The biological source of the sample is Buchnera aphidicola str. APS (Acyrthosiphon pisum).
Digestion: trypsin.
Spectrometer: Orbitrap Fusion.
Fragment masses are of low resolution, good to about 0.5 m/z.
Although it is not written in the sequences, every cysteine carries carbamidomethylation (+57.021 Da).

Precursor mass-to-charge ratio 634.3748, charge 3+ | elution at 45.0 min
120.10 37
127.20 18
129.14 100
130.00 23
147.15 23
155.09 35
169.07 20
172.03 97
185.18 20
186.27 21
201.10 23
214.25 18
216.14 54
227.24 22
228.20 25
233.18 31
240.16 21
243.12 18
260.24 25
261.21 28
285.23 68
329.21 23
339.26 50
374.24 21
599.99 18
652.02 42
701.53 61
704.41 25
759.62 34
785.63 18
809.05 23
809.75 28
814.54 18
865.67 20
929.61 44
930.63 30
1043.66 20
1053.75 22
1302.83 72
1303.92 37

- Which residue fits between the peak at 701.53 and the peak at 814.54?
  Between the peaks lies a gap of 113.01, matching leucine or isoleucine (L/I), for which the residue mass is 113.08.

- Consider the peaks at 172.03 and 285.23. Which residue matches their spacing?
  The observed gap, 113.20, agrees with the residue mass of leucine or isoleucine (L/I), 113.08.

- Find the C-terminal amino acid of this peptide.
  Lysine, K.

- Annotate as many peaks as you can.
  y1 +K = 147.15, y2 +I = 260.24, y6 = 701.53, y7 +I = 814.54, y8 +D = 929.61, y11 +PYI = 1302.83, y11^2+ = 652.02, y13^2+ +SK = 759.62, y14^2+ +V = 809.05, y15^2+ +L = 865.67, b2 +GN = 172.03, b3 +L = 285.23, y1-18 = 129.14, y2-17 = 243.12, b2-17 = 155.09, y8 isotope = 930.63, y11 isotope = 1303.92

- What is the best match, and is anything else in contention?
  GNLVSKPYIDITLNLIK - secure, 99%

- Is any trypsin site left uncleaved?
  No missed sites.

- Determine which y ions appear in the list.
  y1, y2, y6, y7, y8, y11, y13, y14 and y15.